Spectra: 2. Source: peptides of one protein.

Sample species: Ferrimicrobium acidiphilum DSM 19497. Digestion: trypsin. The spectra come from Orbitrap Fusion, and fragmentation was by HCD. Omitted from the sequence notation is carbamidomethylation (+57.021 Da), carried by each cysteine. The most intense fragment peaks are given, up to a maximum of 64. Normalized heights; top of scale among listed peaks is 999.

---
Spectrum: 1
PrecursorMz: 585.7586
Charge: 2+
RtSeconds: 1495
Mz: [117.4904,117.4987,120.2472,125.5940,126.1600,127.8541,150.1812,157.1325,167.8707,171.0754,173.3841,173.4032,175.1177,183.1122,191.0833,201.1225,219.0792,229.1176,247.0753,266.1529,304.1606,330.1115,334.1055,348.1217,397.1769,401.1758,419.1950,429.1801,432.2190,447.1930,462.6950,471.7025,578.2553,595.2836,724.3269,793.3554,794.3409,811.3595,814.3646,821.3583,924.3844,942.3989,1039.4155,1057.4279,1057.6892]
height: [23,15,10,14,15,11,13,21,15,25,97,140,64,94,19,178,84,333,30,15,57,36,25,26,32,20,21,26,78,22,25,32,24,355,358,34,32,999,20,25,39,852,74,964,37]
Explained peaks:
y1	175.1177
y2	304.1606
y3	432.2190
y4	595.2836
y5	724.3269
y6	811.3595
y7	942.3989
y7++	471.7025
y8	1057.4279
b2	229.1176
b4	447.1930
y4-NH3	578.2553
y6-H2O	793.3554
y6-NH3	794.3409
y6-H2O++	397.1769
y7-H2O	924.3844
y7-H2O++	462.6950
y8-H2O	1039.4155
b4-H2O	429.1801
a2	201.1225
a4	419.1950
int MS-CO	191.0833
int MS	219.0792
int DM	247.0753
int MSE-H2O	330.1115
int DMS	334.1055
int MSE	348.1217
Proposed peptide: IDMSEYQER (prob. 99%)

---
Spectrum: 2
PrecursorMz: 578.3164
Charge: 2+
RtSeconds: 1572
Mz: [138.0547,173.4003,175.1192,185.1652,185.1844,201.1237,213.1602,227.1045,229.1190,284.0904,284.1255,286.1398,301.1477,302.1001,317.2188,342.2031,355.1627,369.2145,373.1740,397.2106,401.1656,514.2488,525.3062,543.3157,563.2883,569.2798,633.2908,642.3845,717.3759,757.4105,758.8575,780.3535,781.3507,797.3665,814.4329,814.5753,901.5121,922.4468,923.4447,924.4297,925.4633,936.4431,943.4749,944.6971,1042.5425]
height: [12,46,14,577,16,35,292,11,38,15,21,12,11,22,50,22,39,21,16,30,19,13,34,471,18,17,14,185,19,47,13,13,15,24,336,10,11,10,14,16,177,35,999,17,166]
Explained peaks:
y3	317.2188
y5	543.3157
y6	642.3845
y7	757.4105
y8	814.4329
y9	943.4749
y10	1042.5425
b2	213.1602
b3	342.2031
b5	514.2488
y5-H2O	525.3062
y9-H2O	925.4633
a2	185.1652
int VE-CO	201.1237
int PE	227.1045
int VE	229.1190
int EGD-H2O	284.0904
int PEG	284.1255
int VEG	286.1398
int EGD	302.1001
int PEGL	397.2106
int VEGD	401.1656
Proposed peptide: IVEGDVPEGLK (prob. 99%)

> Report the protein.
Chaperone protein ClpB (clpB, A0A0D8FVV8).

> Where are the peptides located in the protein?
IVEGDVPEGLK (211-221), IDMSEYQER (623-631).

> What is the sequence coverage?
Covered: 20 of 826 residues = 2%.